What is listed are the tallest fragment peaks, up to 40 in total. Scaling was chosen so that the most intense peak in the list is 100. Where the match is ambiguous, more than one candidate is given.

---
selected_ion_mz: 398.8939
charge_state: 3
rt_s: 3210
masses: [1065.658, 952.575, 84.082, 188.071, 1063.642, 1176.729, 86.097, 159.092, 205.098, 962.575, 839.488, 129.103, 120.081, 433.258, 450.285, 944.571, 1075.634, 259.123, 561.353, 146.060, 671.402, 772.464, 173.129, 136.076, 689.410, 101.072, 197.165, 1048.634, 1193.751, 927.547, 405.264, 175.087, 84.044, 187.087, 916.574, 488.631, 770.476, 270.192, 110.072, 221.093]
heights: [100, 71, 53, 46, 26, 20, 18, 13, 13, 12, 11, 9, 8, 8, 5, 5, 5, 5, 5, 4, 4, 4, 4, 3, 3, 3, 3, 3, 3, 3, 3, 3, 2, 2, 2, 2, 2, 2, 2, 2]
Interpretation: RLYKQTSLW (90%)
PTMs: none | Calculated monoisotopic mass: 1193.6557 Da | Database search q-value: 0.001 | Precursor neutral mass: 1193.660 Da | Order taken from the database: R1-L2, T6-L8
Interpreted peaks: {"y1+": 205.10, "b2+": 270.19, "b3+": 433.26, "b4+": 561.35, "b5+": 689.41, "y1-H2O+": 187.09, "b5-H2O+": 671.40, "a3+": 405.26, "immonium Q-NH3": 84.04, "immonium K-NH3": 84.08, "immonium L/I": 86.10, "immonium Q": 101.07, "immonium Y": 136.08, "immonium W": 159.09}

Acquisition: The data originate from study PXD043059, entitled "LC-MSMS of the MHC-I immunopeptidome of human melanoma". This one is from Homo sapiens. Recorded for this sample: extract: MHC class I immunoprecipitated peptides. Prep note: protease digestion skipped. Mass spectrometer: orbitrap.